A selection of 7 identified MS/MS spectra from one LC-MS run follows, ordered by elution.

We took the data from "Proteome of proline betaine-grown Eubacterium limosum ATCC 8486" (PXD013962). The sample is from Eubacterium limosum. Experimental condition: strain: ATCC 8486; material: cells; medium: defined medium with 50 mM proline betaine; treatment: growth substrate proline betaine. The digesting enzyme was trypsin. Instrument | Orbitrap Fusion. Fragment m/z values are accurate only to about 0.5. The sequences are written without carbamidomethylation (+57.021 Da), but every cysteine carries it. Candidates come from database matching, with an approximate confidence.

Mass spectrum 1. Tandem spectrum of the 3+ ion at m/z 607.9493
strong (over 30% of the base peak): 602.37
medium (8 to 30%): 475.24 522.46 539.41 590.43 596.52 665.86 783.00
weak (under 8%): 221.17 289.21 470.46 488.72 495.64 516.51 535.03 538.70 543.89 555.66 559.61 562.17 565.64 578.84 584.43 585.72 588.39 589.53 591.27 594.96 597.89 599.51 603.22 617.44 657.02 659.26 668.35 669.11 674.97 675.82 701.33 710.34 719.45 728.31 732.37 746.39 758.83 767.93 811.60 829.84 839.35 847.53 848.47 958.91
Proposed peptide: EETKEETKEENGEAAK - strong, 90%
Calculated monoisotopic mass: 1820.8276 Da
Precursor mass error: -0.8 ppm
Intensity explained: 44%
Observed mass: 1820.826 Da
Residues the ladder does not order: E1-E6, T7-N11, G12-E13, A14-K16
Marked peaks:
  289.21 y3
  475.24 y5
  543.89 b9-H2O++
  602.37 p-H2O+++
  728.31 b6-H2O
  746.39 b6

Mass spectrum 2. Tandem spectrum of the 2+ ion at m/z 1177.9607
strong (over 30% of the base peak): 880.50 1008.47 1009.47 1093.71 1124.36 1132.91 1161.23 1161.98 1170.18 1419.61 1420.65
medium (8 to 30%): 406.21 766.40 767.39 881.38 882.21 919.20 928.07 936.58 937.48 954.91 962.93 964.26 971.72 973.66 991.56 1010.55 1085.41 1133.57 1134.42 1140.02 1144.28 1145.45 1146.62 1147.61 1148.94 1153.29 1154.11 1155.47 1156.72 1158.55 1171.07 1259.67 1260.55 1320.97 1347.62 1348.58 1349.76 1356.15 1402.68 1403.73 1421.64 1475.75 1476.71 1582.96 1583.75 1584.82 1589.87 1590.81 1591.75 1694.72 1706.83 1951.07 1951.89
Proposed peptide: GLNEACQYCNHQNCAECAR - very strong, 99%
Calculated monoisotopic mass: 2353.9045 Da
Precursor mass error: +1.0 ppm
Intensity explained: 24%
Observed mass: 2353.907 Da
Residues the ladder does not order: G1-E4, A5-Y8, C14-E16, C17-R19
Marked peaks:
  406.21 y3
  766.40 y6
  880.50 y7
  881.38 y7 M+1
  936.58 b8
  937.48 b8 M+1
  971.72 y15++
  1008.47 y8
  1145.45 y9
  1259.67 y10
  1347.62 b11
  1419.61 y11
  1475.75 b12
  1476.71 b12 M+1
  1589.87 b13
  1590.81 b13 M+1

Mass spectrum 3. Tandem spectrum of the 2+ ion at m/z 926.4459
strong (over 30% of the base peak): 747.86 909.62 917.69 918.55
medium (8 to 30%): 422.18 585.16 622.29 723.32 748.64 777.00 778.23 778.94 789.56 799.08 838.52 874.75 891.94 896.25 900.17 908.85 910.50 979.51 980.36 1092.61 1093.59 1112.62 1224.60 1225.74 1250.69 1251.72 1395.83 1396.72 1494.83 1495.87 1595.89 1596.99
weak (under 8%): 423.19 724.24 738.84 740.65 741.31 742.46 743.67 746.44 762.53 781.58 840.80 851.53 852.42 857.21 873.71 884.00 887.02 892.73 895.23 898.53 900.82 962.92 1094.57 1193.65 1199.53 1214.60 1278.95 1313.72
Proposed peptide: QQTPFGTIQQTTVCDK - very strong, 99%
Calculated monoisotopic mass: 1850.8833 Da
Precursor mass error: -3.2 ppm
Intensity explained: 46%
Observed mass: 1850.877 Da
Residues the ladder does not order: P4-F5, T12-V13, C14-K16
Marked peaks:
  422.18 y3
  423.19 y3 M+1
  622.29 y5
  723.32 y6
  724.24 y6 M+1
  747.86 y13++
  789.56 y14-H2O++
  851.53 y7
  873.71 b8
  917.69 p-H2O++
  979.51 y8
  980.36 y8 M+1
  1092.61 y9
  1093.59 y9 M+1
  1112.62 b10-NH3
  1193.65 y10
  1250.69 y11
  1251.72 y11 M+1
  1313.72 b12-H2O
  1494.83 y13
  1495.87 y13 M+1
  1595.89 y14
  1596.99 y14 M+1

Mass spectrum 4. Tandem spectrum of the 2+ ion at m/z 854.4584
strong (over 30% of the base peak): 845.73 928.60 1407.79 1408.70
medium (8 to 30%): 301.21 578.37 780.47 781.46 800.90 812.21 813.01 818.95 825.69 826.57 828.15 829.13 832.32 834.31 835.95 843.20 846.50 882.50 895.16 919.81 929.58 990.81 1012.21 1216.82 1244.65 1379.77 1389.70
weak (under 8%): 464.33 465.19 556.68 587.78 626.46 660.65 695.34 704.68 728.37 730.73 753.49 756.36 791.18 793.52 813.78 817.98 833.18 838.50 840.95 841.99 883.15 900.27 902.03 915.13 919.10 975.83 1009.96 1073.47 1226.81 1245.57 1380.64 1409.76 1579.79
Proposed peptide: RPVITFVDTSGAYPGK - strong, 90%
Calculated monoisotopic mass: 1706.8992 Da
Precursor mass error: +1.8 ppm
Intensity explained: 45%
Observed mass: 1706.902 Da
Residues the ladder does not order: R1-D8, T9-A12, P14-K16
Marked peaks:
  301.21 y3
  464.33 y4
  780.47 y8
  781.46 y8 M+1
  845.73 p-H2O++
  928.60 b8
  929.58 b8 M+1
  1226.81 b12-H2O
  1244.65 b12
  1245.57 b12 M+1
  1379.77 a13
  1389.70 b13-H2O
  1407.79 b13
  1408.70 b13 M+1

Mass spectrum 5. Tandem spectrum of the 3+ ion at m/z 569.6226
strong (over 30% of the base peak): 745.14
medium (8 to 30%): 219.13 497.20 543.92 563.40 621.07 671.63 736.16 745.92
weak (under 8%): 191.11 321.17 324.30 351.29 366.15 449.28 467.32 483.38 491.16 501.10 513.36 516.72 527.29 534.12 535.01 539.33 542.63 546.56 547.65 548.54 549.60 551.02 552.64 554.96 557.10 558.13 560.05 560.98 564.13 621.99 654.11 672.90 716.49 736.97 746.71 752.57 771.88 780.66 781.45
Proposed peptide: FAFTFNYDVEGLKR - strong, 90%
Calculated monoisotopic mass: 1705.8464 Da
Precursor mass error: -0.3 ppm
Intensity explained: 60%
Observed mass: 1705.846 Da
Residues the ladder does not order: F5-R14
Marked peaks:
  191.11 a2
  219.13 b2
  366.15 b3
  467.32 b4
  497.20 y12+++
  621.07 y10++
  671.63 y11++
  736.16 y12-H2O++
  745.14 y12++
  780.66 y13++

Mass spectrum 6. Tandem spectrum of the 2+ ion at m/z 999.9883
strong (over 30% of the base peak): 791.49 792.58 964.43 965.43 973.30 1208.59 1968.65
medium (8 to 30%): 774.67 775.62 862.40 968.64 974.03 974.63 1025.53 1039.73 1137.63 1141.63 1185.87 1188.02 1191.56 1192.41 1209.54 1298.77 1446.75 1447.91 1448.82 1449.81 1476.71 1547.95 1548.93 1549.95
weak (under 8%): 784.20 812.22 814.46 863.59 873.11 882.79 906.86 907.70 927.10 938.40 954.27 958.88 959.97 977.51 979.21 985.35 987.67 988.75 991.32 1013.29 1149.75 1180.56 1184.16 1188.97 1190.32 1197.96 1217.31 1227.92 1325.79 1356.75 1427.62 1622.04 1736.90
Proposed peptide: NLACLELCYAPPYSTVK - strong, 90%
Calculated monoisotopic mass: 1997.9591 Da
Precursor mass error: +1.5 ppm
Intensity explained: 42%
Observed mass: 1997.962 Da
Residues the ladder does not order: N1-L5, P11-K17
Marked peaks:
  791.49 y7
  792.58 y7 M+1
  814.46 b7
  862.40 y8
  863.59 y8 M+1
  974.63 b8
  1025.53 y9
  1137.63 b9
  1180.56 a10
  1185.87 y10
  1191.56 b10-NH3
  1192.41 b10-NH3 M+1
  1208.59 b10
  1209.54 b10 M+1
  1298.77 y11
  1427.62 y12
  1736.90 b15-NH3

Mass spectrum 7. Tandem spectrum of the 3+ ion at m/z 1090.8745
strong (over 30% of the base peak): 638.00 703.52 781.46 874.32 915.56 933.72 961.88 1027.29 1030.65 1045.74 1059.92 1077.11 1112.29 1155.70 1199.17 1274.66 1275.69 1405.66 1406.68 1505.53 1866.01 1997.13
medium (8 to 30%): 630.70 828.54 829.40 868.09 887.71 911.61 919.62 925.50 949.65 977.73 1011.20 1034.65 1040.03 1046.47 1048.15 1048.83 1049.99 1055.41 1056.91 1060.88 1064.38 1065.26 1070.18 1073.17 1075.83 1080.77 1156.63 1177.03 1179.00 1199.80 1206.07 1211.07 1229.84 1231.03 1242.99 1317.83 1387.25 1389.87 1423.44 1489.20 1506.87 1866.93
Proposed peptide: AVAIASYVVSSGLNTYLGVMPYVSGSENFM(+15.99)K - strong, 90%
Calculated monoisotopic mass: 3269.5988 Da
Precursor mass error: +0.9 ppm
Intensity explained: 49%
Observed mass: 3269.602 Da
Residues the ladder does not order: A1-A5, S6-V9, G12-L13, N14-T15, Y16-L17, G18-V19, P21-V23, G25-F29, M30-K31
Marked peaks:
  638.00 y11++
  703.52 y12++
  781.46 y14++
  828.54 y7
  915.56 y8
  919.62 y16++
  933.72 b19++
  1027.29 y18++
  1030.65 b11-H2O
  1048.83 b11
  1112.29 y20++
  1155.70 y21++
  1179.00 b23++
  1199.17 y22++
  1274.66 y11
  1275.69 y11 M+1
  1405.66 y12
  1406.68 y12 M+1
  1423.44 y26++
  1489.20 b29++
  1866.01 b19
  1866.93 b19 M+1
  1997.13 b20